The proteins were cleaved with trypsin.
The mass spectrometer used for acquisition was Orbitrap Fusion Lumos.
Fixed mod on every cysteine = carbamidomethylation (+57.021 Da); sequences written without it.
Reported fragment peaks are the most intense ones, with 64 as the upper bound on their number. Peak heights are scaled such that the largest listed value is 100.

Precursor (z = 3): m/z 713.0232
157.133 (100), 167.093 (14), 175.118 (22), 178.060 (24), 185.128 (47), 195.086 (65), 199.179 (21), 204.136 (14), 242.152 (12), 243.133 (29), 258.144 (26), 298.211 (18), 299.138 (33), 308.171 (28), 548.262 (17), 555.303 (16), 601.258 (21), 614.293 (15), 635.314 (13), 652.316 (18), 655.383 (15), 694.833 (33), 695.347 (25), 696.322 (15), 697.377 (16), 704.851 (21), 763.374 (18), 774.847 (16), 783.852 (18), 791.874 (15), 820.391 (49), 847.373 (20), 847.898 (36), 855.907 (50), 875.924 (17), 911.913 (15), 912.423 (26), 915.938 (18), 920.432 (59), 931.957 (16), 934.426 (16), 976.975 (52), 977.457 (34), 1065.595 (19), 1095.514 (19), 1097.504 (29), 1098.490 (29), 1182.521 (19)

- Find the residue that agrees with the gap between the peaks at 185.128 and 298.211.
  With a residue mass of 113.084, leucine or isoleucine (L/I) matches the gap of 113.083.

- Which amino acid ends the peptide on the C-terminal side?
  The residue is lysine (K).

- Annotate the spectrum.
  a2	157.133
int(GH-CO)	167.093
b2	185.128
int(GH)	195.086
int(LE)	243.133
y2-NH3	258.144
b3	298.211
y9²⁺	548.262
b6	555.303
y5	635.314
y11²⁺	694.833
y12²⁺	763.374
y13²⁺	791.874
y14²⁺	820.391
y15²⁺	855.907
y16-NH3²⁺	911.913
y16-NH3²⁺ M+1	912.423
y16²⁺	920.432
b17²⁺	931.957
y17²⁺	976.975
y9	1095.514

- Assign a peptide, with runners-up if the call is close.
  ALLEAGGHHRPEFSSCLQK (confident, 99%)

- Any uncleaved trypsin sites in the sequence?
  Zero missed sites.

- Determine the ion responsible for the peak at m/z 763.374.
  The ion at m/z 763.374 is y12²⁺, corresponding to the last 12 residues (HHRPEFSSCLQK), charge 2+.

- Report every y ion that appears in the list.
  y5, y9, y11, y12, y13, y14, y15, y16 and y17.